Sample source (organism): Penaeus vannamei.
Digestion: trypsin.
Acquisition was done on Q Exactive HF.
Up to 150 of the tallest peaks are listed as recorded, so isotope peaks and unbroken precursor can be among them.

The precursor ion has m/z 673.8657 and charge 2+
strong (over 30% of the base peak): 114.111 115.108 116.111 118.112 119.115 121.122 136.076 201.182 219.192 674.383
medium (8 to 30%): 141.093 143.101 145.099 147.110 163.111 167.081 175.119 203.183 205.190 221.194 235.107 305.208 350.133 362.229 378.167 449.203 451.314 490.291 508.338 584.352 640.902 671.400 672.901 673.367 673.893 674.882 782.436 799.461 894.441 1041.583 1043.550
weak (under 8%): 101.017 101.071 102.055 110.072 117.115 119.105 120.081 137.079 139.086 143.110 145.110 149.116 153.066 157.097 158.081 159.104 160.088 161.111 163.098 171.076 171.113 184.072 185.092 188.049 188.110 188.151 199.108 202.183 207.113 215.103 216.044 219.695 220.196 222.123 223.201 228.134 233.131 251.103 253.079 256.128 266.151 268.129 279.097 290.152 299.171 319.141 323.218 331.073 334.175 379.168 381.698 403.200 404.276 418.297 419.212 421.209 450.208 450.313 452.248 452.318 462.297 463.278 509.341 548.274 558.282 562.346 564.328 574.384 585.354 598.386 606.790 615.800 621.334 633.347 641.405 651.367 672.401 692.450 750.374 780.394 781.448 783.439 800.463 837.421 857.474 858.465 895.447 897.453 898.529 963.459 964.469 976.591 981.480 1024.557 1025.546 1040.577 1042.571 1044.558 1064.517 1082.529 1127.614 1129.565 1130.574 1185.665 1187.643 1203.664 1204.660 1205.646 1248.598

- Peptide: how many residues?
  Length: 9 residues.

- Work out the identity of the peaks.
  y1 451.314 | y2 508.338 | y3 671.400 | y4 799.461 | y5 898.529 | b2 215.103 | b3 378.167 | b4 449.203 | b5 548.274 | y4-H2O 781.448 | y4-NH3 782.436 | a4 421.209 | internal AVQ 299.171 | internal YAV 334.175 | internal DYA 350.133 | immonium Q 101.071 | immonium Y 136.076 | tag reporter 114.111 | tag reporter 115.108 | tag reporter 116.111 | tag reporter 117.115 | tag reporter 118.112 | tag reporter 119.105 | tag reporter 119.115 | tag reporter 121.122 | immonium Y isotope 137.079 | b3 isotope 379.168 | b4 isotope 450.208 | y1 isotope 452.318 | y2 isotope 509.341 | y3 isotope 672.401 | y4-NH3 isotope 783.439 | y4 isotope 800.463

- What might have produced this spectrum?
  VDYAVQYGK[iTRAQ8plex] (confident, 99%)

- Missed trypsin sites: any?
  It has none.

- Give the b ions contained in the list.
  b2, b3, b4 and b5.